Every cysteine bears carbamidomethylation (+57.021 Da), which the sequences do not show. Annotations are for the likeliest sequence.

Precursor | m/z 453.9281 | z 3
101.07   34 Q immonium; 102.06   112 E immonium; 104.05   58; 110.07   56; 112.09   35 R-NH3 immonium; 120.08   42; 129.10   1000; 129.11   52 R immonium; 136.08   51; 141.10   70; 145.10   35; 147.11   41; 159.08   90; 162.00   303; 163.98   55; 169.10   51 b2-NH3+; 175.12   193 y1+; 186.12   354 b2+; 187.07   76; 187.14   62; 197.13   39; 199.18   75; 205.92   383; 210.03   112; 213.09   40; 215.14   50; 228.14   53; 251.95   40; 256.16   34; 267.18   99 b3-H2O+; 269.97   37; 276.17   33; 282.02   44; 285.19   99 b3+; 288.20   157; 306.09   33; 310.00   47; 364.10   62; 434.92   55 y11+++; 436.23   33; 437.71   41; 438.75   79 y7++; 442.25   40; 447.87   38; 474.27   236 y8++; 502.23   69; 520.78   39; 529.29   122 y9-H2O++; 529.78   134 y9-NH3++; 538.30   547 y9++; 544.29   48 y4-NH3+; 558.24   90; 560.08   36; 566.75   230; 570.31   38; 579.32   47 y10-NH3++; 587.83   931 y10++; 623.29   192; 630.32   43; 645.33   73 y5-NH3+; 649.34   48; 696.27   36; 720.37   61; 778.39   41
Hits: {"GKVQATLTETRR": "90%"}
Modifications: none | Theoretical neutral mass: 1358.7630 Da | Mass error: -0.4 ppm | Intensity explained: 44% | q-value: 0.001 | Order taken from the database: T6-R11

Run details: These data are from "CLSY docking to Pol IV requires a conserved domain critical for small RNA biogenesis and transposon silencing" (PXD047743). The sample was prepared from Arabidopsis thaliana. Experimental condition: material: flowers, immunoprecipitated. The proteins were cleaved with trypsin. The data come from Q Exactive.